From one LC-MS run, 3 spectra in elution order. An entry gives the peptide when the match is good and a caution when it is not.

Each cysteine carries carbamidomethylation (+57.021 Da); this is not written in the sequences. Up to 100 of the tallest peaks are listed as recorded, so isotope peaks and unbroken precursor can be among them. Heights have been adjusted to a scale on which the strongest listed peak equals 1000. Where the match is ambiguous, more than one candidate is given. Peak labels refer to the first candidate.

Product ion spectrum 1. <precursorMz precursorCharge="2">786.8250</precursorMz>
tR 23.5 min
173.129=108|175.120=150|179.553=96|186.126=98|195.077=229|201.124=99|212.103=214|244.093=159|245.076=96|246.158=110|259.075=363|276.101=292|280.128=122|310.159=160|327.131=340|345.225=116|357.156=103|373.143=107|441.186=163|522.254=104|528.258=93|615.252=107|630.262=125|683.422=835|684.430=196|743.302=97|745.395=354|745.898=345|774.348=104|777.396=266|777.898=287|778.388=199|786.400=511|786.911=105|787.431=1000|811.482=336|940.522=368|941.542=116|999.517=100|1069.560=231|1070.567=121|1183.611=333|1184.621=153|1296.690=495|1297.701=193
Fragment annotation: nothing assigned
Proposed peptides: not identified
Observed mass: 1571.635 Da
Part of the spectrum fits: QM[Oxidation]LNEEQPLQVAR [z=2] - 175.120 [y1], 246.158 [y2], 276.101 [b2], 345.225 [y3], 683.422 [y6], 811.482 [y7], 940.522 [y8], 1069.560 [y9], 1183.611 [y10], 1296.690 [y11]

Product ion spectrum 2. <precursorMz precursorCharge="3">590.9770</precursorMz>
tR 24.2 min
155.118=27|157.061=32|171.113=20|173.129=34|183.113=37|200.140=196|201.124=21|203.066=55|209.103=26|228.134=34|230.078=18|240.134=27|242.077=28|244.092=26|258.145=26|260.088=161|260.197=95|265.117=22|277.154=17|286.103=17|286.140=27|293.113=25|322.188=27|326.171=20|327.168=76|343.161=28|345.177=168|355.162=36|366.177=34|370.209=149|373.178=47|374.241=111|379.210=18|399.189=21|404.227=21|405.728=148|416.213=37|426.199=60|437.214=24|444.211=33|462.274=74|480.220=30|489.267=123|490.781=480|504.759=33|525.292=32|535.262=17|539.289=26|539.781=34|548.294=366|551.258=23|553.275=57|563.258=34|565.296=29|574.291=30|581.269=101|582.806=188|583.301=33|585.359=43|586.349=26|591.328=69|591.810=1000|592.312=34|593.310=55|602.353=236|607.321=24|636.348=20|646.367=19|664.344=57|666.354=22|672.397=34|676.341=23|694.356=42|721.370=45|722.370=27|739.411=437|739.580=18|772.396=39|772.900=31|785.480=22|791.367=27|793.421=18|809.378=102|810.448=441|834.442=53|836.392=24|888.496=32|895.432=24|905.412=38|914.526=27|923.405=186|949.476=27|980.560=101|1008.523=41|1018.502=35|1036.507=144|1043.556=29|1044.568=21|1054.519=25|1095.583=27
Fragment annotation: 260.197 [y2], 585.359 [y5], 672.397 [y6], 785.480 [y7], 914.526 [y8], 1043.556 [y9], 772.396 [y13++], 228.134 [b2], 200.140 [a2], 772.900 [y13++ 13C], 1044.568 [y9 13C]
Proposed peptides:
* NINEEKEELSPEVIK: favoured, 65%
Observed mass: 1769.909 Da

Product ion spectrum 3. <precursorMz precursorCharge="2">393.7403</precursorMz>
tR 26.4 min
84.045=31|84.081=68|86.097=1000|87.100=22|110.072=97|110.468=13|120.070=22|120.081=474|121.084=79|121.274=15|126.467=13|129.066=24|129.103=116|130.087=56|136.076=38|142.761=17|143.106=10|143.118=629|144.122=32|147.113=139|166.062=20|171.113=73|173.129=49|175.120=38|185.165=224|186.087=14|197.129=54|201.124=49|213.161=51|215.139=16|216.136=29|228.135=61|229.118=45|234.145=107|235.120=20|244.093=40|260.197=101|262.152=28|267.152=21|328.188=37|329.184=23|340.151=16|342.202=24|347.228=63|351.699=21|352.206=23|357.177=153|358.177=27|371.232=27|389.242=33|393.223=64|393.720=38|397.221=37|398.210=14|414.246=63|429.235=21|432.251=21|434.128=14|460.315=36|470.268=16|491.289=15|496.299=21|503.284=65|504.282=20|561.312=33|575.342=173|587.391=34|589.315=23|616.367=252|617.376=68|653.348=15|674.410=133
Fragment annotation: 147.113 [y1], 260.197 [y2], 389.242 [y3], 503.284 [y4], 616.367 [y5], 171.113 [b2], 129.103 [y1-H2O], 130.087 [y1-NH3], 371.232 [y3-H2O], 143.118 [a2], 228.135 [internal-LN], 244.093 [internal-NE], 357.177 [internal-LNE], 84.045 [imm(E-H2O)], 84.081 [imm(K-NH3)], 86.097 [imm(L/I)], 87.100 [imm(L/I) 13C], 144.122 [a2 13C], 358.177 [internal-LNE 13C]
Proposed peptides:
* GILNEIK: favoured, 80%
Observed mass: 785.466 Da

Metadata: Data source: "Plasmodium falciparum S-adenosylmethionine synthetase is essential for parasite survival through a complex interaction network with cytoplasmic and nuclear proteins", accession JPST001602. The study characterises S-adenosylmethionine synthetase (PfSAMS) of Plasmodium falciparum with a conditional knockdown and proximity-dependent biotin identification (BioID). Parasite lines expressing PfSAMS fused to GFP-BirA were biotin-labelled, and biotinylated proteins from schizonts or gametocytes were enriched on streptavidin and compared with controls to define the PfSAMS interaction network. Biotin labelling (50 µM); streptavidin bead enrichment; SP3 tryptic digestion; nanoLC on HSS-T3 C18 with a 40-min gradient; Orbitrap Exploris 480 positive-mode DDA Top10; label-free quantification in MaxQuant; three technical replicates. Digest: trypsin. Fragmentation | HCD.